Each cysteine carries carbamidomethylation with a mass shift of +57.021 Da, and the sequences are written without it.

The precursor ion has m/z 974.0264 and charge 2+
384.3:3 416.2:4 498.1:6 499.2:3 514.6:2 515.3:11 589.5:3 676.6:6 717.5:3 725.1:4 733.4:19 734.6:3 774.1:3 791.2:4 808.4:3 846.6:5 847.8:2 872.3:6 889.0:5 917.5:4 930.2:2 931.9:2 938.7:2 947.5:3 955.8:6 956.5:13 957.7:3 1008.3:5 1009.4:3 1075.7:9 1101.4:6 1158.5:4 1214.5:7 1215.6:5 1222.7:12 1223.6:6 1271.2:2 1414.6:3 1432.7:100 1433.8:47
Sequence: VAMNVPIFTGALGSTEIAR
Reliability: near certain, 99%
Other contenders: none found
Formula: C86H143N23O26S
Calculated mass: 1946.0295 Da
Share of listed intensity explained: 78%
Precursor neutral mass: 1946.038 Da
Peak assignments: y14 = 1432.7, y14 13C = 1433.8, y7 = 733.4, b9-NH3 or y10-H2O = 956.5, y12 = 1222.7, b5 = 515.3, y11 = 1075.7, b12 = 1214.5, y6 = 676.6, y12 13C = 1223.6, b5-NH3 = 498.1, b12 13C = 1215.6, y8 = 846.6, y17^2+ = 889.0, y9 = 917.5, b4 = 416.2, y7 13C = 734.6, y5 = 589.5

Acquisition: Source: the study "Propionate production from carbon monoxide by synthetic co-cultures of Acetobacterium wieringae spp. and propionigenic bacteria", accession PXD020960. The study's record names Acetobacterium wieringae and Anaerotignum neopropionicum DSM 3847. Conditions of this sample: strain: Acetobacterium wieringae strain JM + Anaerotignum neopropionicum DSM 3847; material: cell pellet; treatment: carbon monoxide with 20 mM acetate; medium: basal medium with 1 mM formate, 0.1 g/L yeast extract, 20 mM acetate, CO/N2/CO2 (50:30:20) headspace; time: day 4; extract: SDS lysate, in-gel trypsin digest; fraction: gel slice 2. Digestion: trypsin. Instrument and fragmentation method: LTQ Orbitrap, CID. Fragment masses are of low resolution, good to about 0.5 m/z.